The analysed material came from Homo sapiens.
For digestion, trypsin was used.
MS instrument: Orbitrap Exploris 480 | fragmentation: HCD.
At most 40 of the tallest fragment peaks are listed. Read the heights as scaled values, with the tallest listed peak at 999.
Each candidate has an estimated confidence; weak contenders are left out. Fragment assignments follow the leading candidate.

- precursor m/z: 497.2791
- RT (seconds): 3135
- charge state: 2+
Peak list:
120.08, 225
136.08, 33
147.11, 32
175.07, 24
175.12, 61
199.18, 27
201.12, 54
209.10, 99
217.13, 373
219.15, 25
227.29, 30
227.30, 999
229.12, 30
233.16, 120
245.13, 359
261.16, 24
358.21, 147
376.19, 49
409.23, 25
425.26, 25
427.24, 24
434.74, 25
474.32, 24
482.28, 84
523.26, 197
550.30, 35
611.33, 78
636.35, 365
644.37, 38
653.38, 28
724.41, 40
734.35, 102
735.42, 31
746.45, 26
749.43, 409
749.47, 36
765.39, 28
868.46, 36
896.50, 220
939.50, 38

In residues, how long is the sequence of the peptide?
8 residues in total.

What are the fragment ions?
y6: 749.43
a2: 217.13
y5: 636.35
b2: 245.13
imm. F: 120.08
y7: 896.50
y4: 523.26
b3: 358.21
int(FI-CO): 233.16
y1: 175.12
y3: 376.19
int(FI): 261.16

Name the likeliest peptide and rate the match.
PFIIFSNR
P(correct): 99%
Could also be: nothing close

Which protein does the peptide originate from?
Prolow-density lipoprotein receptor-related protein 1 (LRP1, Q07954), residues 1269 to 1276.

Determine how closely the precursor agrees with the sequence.
Compared with the calculated m/z (497.2795), the error amounts to -0.7 ppm.

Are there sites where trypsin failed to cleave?
No site was missed.